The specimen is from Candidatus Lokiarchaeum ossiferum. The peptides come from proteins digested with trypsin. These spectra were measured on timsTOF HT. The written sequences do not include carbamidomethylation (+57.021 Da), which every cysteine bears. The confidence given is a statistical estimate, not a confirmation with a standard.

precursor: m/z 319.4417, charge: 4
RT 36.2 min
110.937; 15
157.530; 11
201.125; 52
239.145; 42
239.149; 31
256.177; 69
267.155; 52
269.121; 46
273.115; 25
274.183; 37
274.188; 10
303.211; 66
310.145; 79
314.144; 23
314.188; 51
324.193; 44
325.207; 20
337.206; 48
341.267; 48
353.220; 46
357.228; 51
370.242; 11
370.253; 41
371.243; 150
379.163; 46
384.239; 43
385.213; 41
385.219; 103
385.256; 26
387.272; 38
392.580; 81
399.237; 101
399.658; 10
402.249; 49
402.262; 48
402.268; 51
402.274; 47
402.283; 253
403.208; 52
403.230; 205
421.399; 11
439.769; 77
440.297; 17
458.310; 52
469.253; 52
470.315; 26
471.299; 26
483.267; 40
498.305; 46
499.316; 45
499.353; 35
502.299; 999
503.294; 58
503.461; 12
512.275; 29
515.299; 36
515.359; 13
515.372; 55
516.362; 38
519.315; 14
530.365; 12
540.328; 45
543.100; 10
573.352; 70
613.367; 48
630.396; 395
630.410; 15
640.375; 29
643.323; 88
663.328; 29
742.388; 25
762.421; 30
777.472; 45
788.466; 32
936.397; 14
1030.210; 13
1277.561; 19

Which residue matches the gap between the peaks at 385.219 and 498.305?
The residue matching the gap of 113.086 is leucine or isoleucine (L/I), residue mass 113.084.

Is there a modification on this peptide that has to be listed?
No modifications to list.

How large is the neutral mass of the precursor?
Multiplying (m/z − 1.00728) by 4 gives a neutral mass of 1273.738 Da.

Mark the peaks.
* 303.211 = y2 +RK
* 402.283 = y3 +V
* 515.372 = y4 +I
* 630.396 = y5 +D
* 777.472 = y6 +F
* 256.177 = b2 +VR
* 385.219 = b3 +E
* 498.305 = b4 +I
* 385.256 = y3-17
* 613.367 = y5-17
* 239.149 = b2-17
* 314.188 = b5-18^2
* 742.388 = b6-18
* 357.228 = a3
* 399.237 = internal-REI

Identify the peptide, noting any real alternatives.
1. VREIFDIVRK: firm, 99%

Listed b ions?
b2, b3 and b4.

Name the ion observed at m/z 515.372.
m/z 515.372 is labelled y4, which refers to the last 4 residues (IVRK), charge 1+.

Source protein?
Acetate--CoA ligase [ADP-forming] I (NEF87_001703, A0ABY6HPG9), residues 477 to 486.